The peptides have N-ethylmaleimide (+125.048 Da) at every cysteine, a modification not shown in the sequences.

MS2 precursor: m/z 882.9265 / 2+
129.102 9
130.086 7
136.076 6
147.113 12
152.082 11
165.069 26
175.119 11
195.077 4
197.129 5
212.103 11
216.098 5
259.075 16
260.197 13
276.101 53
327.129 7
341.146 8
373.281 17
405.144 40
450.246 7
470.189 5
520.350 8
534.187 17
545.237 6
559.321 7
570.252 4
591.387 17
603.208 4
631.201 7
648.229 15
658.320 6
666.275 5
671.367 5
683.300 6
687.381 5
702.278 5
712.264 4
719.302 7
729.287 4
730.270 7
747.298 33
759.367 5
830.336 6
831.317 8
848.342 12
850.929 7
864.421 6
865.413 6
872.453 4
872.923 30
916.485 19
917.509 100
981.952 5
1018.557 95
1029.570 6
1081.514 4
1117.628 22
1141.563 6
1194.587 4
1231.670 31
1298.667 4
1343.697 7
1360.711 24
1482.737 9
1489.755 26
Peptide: M(ox)QEENVTPNDAFLLK
Match probability: 99%
Modifications: oxidation on M1; Chemical formula: C76H121N19O27S; Theoretical neutral mass: 1763.8400 Da; Intensity explained: 75%; Bonds covered: 11 of 14; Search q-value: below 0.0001; Protein: Leucine-rich PPR motif-containing protein, mitochondrial (bsf, Q9VJ86); Measured neutral mass: 1763.838 Da
Labelled peaks: y1 147.113; y2 260.197; y3 373.281; y4 520.350; y5 591.387; y8 917.509; y9 1018.557; y10 1117.628; y10^2 559.321; y11 1231.670; y12 1360.711; y13 1489.755; b2 276.101; b3 405.144; b4 534.187; b5 648.229; b6 747.298; b7 848.342; y1-H2O 129.102; y1-NH3 130.086; b2-CH4SO 212.103; b2-NH3 259.075; b3-CH4SO 341.146; b4-CH4SO 470.189; b5-NH3 631.201; b6-CH4SO 683.300; b6-H2O 729.287; b6-NH3 730.270; b7-H2O 830.336; b7-NH3 831.317; a6 719.302; prec-CH4SO^2 850.929; int PND 327.129; int PNDAF 545.237; int PNDAFL 658.320

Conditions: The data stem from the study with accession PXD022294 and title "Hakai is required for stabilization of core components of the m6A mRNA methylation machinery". Sample species: Drosophila melanogaster. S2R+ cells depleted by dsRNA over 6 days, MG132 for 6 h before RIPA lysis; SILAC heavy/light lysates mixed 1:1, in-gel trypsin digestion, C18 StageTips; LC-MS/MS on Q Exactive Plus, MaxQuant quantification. Recorded for this sample: strain: S2R+; material: cells; genotype: control knockdown (lacZ dsRNA). The protein sample was treated with trypsin for digestion. Spectra were acquired by HCD fragmentation; the instrument was Q Exactive Plus.